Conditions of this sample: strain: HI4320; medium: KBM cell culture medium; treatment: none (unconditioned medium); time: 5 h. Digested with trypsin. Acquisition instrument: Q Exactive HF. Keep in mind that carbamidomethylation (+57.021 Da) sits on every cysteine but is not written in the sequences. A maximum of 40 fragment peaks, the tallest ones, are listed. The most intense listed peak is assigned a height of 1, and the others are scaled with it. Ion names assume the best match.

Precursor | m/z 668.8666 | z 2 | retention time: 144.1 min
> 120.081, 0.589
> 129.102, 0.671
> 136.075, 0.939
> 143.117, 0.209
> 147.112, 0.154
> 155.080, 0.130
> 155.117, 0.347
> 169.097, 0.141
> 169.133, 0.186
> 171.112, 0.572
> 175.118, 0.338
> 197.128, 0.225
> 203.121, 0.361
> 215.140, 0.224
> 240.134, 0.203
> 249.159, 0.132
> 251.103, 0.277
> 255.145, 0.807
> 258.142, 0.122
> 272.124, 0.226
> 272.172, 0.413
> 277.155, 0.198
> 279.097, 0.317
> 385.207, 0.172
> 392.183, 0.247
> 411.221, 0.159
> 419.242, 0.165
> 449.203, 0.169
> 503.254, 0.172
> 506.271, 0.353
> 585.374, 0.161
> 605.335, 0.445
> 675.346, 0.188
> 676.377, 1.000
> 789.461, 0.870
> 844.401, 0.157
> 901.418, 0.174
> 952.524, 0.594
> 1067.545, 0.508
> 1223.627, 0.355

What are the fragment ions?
{"120.08": "Imm-F", "136.08": "Imm-Y", "143.12": "a2", "171.11": "b2", "175.12": "y1", "240.13": "internal AVS-H2O", "249.16": "internal YL-CO", "251.10": "internal DY-CO", "255.15": "y2-NH3", "258.14": "internal AVS", "272.12": "internal GVD", "272.17": "y2", "277.16": "internal YL", "279.10": "internal DY", "385.21": "b4", "392.18": "internal DYL", "419.24": "y3", "506.27": "y4", "605.34": "y5", "676.38": "y6", "789.46": "y7", "952.52": "y8", "1067.55": "y9", "1223.63": "y11"}

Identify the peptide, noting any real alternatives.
{"IGVDYLAVSFPR": "99%"}

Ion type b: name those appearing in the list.
b2 and b4.

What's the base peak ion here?
m/z 676.377 is assigned as y6, that is, the last 6 residues (AVSFPR), charge 1+.